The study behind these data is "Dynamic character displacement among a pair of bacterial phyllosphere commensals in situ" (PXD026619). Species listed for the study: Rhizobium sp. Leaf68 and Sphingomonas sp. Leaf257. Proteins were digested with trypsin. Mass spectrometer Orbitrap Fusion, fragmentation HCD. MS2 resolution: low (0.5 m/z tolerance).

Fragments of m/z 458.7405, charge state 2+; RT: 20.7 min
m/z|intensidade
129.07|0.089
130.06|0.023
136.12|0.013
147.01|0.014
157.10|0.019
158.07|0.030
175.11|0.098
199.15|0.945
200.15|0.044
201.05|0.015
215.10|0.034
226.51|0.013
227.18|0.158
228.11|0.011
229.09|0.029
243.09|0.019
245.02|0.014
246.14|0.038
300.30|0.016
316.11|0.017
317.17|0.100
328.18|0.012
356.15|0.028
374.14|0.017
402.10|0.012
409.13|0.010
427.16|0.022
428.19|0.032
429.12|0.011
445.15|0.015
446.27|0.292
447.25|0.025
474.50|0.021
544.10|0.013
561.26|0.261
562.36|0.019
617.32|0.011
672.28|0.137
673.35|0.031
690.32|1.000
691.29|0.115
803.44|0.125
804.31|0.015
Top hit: LIEDEAAR - 0.99
PTMs: none; Formula: C38H65N11O15; Calculated mass: 915.4662 Da; Precursor mass error: +0.3 ppm; Explained intensity: 87%; Backbone bonds with an ion: 7 of 7; Precursor neutral mass: 915.466 Da; Order not fixed by the main ion series: none
What each peak is: 175.11: y1, 246.14: y2, 317.17: y3, 446.27: y4, 561.26: y5, 690.32: y6, 803.44: y7, 227.18: b2, 356.15: b3, 158.07: y1-NH3, 229.09: y2-NH3, 428.19: y4-H2O, 672.28: y6-H2O, 199.15: a2, 429.12: y4-H2O+i, 447.25: y4+i, 562.36: y5+i, 691.29: y6+i, 804.31: y7+i